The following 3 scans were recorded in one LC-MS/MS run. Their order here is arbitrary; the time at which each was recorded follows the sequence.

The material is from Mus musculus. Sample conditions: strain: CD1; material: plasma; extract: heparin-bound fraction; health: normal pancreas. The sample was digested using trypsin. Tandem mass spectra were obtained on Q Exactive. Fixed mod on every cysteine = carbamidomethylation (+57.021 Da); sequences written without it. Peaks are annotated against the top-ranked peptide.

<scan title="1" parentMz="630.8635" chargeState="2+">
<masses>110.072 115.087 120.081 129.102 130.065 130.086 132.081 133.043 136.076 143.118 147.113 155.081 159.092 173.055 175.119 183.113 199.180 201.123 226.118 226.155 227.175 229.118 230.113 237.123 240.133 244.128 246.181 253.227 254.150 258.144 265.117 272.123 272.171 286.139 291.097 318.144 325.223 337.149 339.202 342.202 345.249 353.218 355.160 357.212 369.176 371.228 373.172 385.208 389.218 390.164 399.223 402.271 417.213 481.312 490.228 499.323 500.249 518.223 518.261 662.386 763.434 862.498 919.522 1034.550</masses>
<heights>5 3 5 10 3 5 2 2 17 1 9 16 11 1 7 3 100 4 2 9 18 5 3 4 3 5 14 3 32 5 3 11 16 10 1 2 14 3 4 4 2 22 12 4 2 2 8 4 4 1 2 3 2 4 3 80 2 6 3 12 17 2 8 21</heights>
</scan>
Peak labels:
199.180	a2
499.323	y5
254.150	internal PGV
353.218	internal PGVV
1034.550	y10
227.175	b2
763.434	y7
136.076	immonium Y
155.081	internal PG
246.181	y2
662.386	y6
272.123	internal DGV
286.139	internal IDG
129.102	y1-H2O
147.113	y1
373.172	internal DGVT
919.522	y9
130.086	y1-NH3
258.144	internal GVT
229.118	internal ID
237.123	internal TY-CO
201.123	internal VT
342.202	b3
385.208	internal IDGV
240.133	internal GVT-H2O
402.271	y4
183.113	internal VT-H2O
265.117	internal TY
862.498	y8
345.249	y3
371.228	a4
417.213	internal YPGV
399.223	b4
318.144	internal YPG
173.055	internal DG
Peptide: IIDGVTYPGVVK [very high, 99%]
tR = 45.8 min

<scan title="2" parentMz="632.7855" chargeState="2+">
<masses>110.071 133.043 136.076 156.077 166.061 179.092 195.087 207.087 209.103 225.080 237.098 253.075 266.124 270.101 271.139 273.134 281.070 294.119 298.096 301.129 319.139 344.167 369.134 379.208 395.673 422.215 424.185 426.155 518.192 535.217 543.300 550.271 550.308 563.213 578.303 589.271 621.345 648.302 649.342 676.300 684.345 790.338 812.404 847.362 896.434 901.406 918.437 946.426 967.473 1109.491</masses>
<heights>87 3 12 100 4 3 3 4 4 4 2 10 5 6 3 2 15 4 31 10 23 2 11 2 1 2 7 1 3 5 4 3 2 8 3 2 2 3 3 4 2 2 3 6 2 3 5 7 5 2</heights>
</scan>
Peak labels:
156.077	y1
110.071	immonium H
298.096	b2
319.139	y2
136.076	immonium Y
369.134	b3
301.129	y2-H2O
563.213	b5
424.185	b8(2+)
946.426	b9
847.362	b8
270.101	a2
535.217	a5
918.437	a9
967.473	y9
266.124	internal HAG
209.103	internal HA
676.300	b6
195.087	internal GH
648.302	a6
271.139	internal NGV
133.043	a1
896.434	y8
379.208	internal AGHL
422.215	internal GHLN
790.338	b7
589.271	y5
1109.491	b10
395.673	b7(2+)
426.155	b4
Peptide: CHAGHLNGVYH [very high, 99%]
tR = 22.3 min

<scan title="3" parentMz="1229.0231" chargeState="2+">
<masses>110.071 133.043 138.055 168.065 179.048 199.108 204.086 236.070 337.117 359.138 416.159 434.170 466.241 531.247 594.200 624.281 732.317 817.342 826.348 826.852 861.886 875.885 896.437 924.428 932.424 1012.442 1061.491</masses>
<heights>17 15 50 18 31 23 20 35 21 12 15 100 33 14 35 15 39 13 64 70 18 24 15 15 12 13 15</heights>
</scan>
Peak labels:
434.170	y4
826.852	b16(2+) isotope
826.348	b16(2+)
732.317	b14(2+)
236.070	y2
594.200	y5
466.241	b4
179.048	y1
875.885	b17(2+)
199.108	internal PT
337.117	y3
110.071	immonium H
896.437	a9
624.281	b12(2+)
924.428	b9
416.159	y4-H2O
133.043	immonium C(cam)
1061.491	b10
817.342	b16-H2O(2+)
1012.442	b19(2+)
359.138	internal CPT
932.424	b18(2+)
Peptide: RPPDAGGCLHADTDMGVLCPTGC [very high, 99%]
tR = 47.0 min